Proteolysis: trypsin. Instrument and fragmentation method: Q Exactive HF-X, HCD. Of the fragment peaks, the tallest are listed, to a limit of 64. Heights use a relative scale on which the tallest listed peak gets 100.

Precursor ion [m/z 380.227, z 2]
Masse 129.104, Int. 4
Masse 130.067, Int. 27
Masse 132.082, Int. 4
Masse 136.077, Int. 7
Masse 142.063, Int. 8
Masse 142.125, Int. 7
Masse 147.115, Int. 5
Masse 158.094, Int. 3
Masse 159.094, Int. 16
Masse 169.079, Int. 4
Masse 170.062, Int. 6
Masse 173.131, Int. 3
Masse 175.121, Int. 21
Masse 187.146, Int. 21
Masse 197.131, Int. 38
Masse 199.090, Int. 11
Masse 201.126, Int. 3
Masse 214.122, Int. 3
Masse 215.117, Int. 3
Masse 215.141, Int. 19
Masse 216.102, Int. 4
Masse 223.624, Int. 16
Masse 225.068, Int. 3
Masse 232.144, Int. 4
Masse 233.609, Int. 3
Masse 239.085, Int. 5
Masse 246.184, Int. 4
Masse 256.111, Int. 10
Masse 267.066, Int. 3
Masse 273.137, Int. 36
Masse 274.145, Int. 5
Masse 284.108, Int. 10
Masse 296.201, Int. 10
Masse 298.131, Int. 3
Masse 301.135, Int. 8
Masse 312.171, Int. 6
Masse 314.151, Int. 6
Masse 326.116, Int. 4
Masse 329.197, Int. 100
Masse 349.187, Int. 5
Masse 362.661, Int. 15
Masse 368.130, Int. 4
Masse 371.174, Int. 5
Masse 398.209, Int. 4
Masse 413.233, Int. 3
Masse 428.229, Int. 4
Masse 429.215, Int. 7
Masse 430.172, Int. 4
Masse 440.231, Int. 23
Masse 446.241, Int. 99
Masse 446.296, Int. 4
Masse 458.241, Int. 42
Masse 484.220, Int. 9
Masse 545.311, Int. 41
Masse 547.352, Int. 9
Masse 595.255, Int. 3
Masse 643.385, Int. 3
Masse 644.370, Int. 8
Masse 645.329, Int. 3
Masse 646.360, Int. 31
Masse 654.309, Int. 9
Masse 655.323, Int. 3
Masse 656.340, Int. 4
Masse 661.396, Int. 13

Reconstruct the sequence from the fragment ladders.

Converting the precursor at m/z 380.227 (2+) to neutral mass gives 758.439 Da.

y ions, from the C-terminus, starting at water plus a proton (19.018):
y1 175.121: +156.103 = R
y3 349.187: +174.066 = a gap, perhaps A + C, or S + S
y4 446.241: +97.054 = P
y5 545.311: +99.070 = V
y6 646.360: +101.049 = T
Remainder from the last y ion to MH+: 113.09 = L/I

Result: LTVP(174.066 Da)R, incomplete where a mass is shown. I and L are not distinguished.

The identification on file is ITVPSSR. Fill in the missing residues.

The gap of 174.066 is SS, calculated 174.064.
Its calculated mass is 758.429 Da, and the precursor gives 758.439.

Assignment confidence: 99%
Peaks accounted for:
* 158.094 = y1-17
* 175.121 = y1
* 187.146 = a2
* 197.131 = b2-18
* 215.141 = b2
* 223.624 = y4^2
* 296.201 = b3-18
* 349.187 = y3
* 428.229 = y4-18
* 429.215 = y4-17
* 446.241 = y4
* 545.311 = y5
* 646.360 = y6